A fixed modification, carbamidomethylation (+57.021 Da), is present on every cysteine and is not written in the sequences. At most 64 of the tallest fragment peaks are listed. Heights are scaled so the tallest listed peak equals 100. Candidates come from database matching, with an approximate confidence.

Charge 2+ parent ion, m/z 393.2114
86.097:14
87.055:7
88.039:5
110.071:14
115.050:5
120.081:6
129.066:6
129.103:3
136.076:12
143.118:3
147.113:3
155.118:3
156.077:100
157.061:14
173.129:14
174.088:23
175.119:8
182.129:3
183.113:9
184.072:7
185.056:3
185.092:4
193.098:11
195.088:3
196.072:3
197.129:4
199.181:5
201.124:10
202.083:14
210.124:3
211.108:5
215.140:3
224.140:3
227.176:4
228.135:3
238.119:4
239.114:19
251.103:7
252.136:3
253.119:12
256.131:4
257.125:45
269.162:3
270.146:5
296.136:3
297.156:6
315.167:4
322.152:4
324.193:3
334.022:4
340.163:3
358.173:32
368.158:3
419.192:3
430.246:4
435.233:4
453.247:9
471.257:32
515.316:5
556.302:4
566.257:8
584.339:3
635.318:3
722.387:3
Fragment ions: no assignments
Sequences that fit: not identified

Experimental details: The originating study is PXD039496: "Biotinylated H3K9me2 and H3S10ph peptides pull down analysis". The sample analysed here came from Mus musculus. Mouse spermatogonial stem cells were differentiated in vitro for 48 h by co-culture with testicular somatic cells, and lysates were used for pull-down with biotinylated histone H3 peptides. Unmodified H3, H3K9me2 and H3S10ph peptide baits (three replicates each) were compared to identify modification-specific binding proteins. The protease used was trypsin. Analysis was carried out on Orbitrap Fusion Lumos. Multiply charged fragments may be listed at their singly charged m/z, since the data were charge-deconvoluted.